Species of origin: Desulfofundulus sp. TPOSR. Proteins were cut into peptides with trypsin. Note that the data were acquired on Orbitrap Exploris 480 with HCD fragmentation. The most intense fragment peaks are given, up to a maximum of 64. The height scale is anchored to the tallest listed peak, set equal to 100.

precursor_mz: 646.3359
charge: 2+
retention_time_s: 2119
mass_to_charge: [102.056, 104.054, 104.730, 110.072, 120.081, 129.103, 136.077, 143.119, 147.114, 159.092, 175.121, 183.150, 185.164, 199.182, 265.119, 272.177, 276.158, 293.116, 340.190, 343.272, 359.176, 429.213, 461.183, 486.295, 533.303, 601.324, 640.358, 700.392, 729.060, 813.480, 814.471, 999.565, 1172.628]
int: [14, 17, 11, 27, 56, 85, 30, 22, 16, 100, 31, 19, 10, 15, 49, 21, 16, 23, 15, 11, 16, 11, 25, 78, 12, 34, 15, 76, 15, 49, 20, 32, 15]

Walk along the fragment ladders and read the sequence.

With a charge of 2+, the precursor at m/z 646.3359 amounts to 1290.657 Da as a neutral molecule.

Stepping through the y ions from the C-terminus, beginning from water plus a proton (19.018):
y1 147.114: +128.096 = K
y2 276.158: +129.044 = E
y4 486.295: +210.137 = possibly L/I + P
y5 601.324: +115.029 = D
y6 700.392: +99.068 = V
y7 813.480: +113.088 = L/I
y8 999.565: +186.085 = W
Between the last y ion and the whole peptide (MH+): 292.10 = possibly E + Y

From these steps alone: <gap 292.10>WLVD<gap 210.137>EK. Each L may be isoleucine.

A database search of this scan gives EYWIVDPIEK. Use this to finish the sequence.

Gap 292.10 -> EY (292.106)
Gap 210.137 -> PI (210.137)
Total: 1290.650 Da calculated, 1290.657 Da from the precursor.

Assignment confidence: 0.99
Ion assignments:
ion	m/z
Imm-W	159.092
y1-H2O	129.103
y4	486.295
y6	700.392
y7	813.480
a2	265.119
y5	601.324
y8	999.565
Imm-Y	136.077
b3-H2O	461.183
b2	293.116
y2	276.158
y1	147.114
int PIE	340.190
a1	102.056